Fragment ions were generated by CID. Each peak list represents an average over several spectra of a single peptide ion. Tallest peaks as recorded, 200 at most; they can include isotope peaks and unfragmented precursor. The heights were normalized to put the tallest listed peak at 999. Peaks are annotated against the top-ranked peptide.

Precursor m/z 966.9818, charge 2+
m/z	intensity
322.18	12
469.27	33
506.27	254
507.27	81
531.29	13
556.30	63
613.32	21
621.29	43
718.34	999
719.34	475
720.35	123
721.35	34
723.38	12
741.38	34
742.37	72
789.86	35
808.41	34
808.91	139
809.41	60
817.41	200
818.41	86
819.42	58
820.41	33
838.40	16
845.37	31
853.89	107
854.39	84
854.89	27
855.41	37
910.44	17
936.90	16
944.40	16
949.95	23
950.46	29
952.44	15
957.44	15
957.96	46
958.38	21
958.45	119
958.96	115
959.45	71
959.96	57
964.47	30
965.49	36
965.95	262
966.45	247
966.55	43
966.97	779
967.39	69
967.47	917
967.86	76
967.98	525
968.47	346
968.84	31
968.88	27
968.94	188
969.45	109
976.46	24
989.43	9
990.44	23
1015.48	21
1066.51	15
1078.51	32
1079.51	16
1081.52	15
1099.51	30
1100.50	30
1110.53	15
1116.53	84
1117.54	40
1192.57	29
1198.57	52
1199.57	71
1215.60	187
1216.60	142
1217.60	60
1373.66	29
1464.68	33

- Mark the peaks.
  y(2)+ at 322.18, y(4)+ at 506.27, y(5)+ at 621.29, y(6)+ at 718.34, y(7)+ at 817.41, y(8)+ at 964.47, y(9)+ at 1078.51, y(10)+ at 1192.57, y(13)+ at 1464.68, y(14)++ at 789.86, y(15)++ at 853.89, y(16)++ at 910.44, b(4)+ at 469.27, b(5)+ at 556.30, b(6)+ at 613.32, b(7)+ at 741.38, b(8)+ at 855.41, b(9)+ at 969.45, b(10)+ at 1116.53, b(11)+ at 1215.60, y(15)-NH3++ at 845.37, b(7)-H2O+ at 723.38, b(8)-NH3+ at 838.40, b(9)-NH3+ at 952.44, b(10)-NH3+ at 1099.51, b(11)-NH3+ at 1198.57, precursor-H2O++ at 957.96, precursor-NH3++ at 958.45, precursor++ at 966.97, y(4)+ isotope at 507.27, y(6)+ isotope at 719.34, y(6)+ 2nd isotope at 720.35, y(6)+ 3rd isotope at 721.35, y(7)+ isotope at 818.41, y(7)+ 2nd isotope at 819.42, y(15)++ isotope at 854.39, y(15)++ 2nd isotope at 854.89, precursor-NH3++ isotope at 958.96, precursor-NH3++ 2nd isotope at 959.45, precursor-NH3++ 3rd isotope at 959.96, y(8)+ isotope at 965.49, precursor++ isotope at 967.47, precursor++ 2nd isotope at 967.98, precursor++ 3rd isotope at 968.47, y(9)+ isotope at 1079.51, b(10)-NH3+ isotope at 1100.50, b(10)+ isotope at 1117.54, b(11)-NH3+ isotope at 1199.57, b(11)+ isotope at 1216.60, b(11)+ 2nd isotope at 1217.60

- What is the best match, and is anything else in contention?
  ILQNSGQNNFVPDPSFR
Match confidence: 0.99
Close rivals: -